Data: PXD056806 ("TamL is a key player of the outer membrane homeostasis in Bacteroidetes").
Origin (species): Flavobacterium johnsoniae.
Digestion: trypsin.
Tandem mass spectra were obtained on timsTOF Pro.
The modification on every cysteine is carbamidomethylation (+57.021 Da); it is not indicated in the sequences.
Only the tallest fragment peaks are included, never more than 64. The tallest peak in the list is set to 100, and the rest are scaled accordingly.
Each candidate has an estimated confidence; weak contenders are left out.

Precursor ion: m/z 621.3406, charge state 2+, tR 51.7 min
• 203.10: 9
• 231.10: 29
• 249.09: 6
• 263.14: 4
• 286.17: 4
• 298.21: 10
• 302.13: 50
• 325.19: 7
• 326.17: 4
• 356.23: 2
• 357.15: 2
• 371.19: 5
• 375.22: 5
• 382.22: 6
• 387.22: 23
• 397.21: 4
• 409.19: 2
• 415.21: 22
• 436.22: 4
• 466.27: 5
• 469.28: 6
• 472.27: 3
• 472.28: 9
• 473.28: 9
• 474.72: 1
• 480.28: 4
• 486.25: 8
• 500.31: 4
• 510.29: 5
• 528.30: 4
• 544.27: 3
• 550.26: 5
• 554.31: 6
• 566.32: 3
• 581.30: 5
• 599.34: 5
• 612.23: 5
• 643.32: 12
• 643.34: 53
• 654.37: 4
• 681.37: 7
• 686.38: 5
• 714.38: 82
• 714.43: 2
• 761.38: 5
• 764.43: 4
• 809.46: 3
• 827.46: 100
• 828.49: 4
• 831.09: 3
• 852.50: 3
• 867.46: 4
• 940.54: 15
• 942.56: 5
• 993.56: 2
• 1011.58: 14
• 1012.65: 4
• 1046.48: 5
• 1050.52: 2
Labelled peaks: 203.10 is a2; 231.10 is b2; 298.21 is internal AII; 302.13 is b3; 325.19 is internal NPL; 326.17 is internal PLD; 375.22 is y3; 387.22 is a4; 397.21 is b4-H2O; 415.21 is b4; 472.28 is y4; 510.29 is b5-H2O; 528.30 is b5; 599.34 is b6; 643.34 is y6; 714.38 is y7; 809.46 is y8-H2O; 827.46 is y8; 867.46 is b9; 940.54 is y9; 993.56 is y10-H2O; 1011.58 is y10
Match: TEAIIAGNPLDK (99%)
Modifications: none; Elemental formula: C54H92N14O19; Share of listed intensity explained: 73%; Order not shown by the fragments: T1-E2, G7-N8, L10-K12